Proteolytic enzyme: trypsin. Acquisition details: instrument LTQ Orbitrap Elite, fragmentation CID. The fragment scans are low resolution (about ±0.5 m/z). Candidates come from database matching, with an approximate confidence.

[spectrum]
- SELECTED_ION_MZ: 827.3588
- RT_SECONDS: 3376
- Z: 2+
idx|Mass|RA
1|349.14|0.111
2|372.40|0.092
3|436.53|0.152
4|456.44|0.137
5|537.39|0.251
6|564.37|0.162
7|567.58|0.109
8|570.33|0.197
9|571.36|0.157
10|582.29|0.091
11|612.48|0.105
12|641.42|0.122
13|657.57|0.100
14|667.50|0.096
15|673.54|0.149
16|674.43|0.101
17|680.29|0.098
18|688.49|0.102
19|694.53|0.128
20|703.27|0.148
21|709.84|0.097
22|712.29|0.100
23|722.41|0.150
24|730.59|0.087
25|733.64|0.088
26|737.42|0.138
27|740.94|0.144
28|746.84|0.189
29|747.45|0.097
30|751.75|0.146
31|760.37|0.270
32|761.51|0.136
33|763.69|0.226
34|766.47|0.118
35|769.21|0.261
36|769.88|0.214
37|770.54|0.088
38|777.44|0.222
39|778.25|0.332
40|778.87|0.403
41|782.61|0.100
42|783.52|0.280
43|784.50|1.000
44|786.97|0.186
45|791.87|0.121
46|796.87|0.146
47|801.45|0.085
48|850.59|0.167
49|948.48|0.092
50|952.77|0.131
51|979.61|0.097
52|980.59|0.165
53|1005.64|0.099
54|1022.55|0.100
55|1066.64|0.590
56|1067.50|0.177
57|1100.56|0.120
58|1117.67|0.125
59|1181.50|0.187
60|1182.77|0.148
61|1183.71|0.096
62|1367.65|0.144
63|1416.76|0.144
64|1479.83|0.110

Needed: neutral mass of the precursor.
That works out to 1652.703 Da: (m/z − 1.00728) × 2.

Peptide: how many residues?
Number of residues: 15.

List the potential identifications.
#1 QSAWDSEQNATSSSR	99%

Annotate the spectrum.
mz,ion
349.14,y3
436.53,y4
456.44,b4-NH3
537.39,y5
570.33,b5-H2O
722.41,y7
763.69,y14(2+)
850.59,y8
979.61,y9
1066.64,y10
1067.50,y10 iso1
1100.56,b10-NH3
1117.67,b10
1181.50,y11
1367.65,y12
1479.83,b14